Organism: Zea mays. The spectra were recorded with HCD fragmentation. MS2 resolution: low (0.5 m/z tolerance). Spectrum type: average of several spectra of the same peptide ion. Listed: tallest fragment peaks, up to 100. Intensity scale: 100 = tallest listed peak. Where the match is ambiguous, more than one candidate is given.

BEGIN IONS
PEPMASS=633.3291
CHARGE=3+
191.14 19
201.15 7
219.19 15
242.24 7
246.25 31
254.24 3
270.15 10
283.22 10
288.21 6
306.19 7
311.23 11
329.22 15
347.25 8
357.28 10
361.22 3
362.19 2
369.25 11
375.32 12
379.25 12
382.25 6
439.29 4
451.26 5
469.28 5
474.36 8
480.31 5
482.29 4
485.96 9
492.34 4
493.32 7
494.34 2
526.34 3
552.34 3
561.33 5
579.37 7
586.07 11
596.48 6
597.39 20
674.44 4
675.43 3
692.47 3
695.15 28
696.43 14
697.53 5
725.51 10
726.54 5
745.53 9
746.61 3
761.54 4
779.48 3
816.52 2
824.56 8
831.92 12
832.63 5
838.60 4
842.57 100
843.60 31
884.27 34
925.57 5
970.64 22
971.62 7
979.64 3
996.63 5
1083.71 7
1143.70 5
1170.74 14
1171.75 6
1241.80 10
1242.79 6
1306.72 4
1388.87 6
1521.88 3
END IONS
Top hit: MSQYFASLKPGDVVEVK
Estimated probability: 0.99
Modified residues: none
Formula: C86H136N20O26S
Calculated monoisotopic mass: 1896.9655 Da
Explained intensity: 64%
Cleavages seen: 13 of 16
Order not fixed by the main ion series: G11-V13, V16-K17
Identified fragments:
y8 842.57
y16 2+ 884.27
y2 246.25
y8 iso1 843.60
y13 2+ 695.15
y9 970.64
a2 191.14
b3-H2O 329.22
b2 219.19
y11 1170.74
y3 375.32
y11 2+ 586.07
y12 1241.80
y3-H2O 357.28
y7 745.53
y9 2+ 485.96
y4 474.36
b3 347.25
y8-H2O 824.56
y10 1083.71
b4-NH3 493.32
b2-H2O 201.15
y9 iso1 971.62
y12 iso1 1242.79
y13 1388.87
y11 iso1 1171.75
a4 482.29
b4-H2O 492.34
y7 iso1 746.61
b4-NH3 iso1 494.34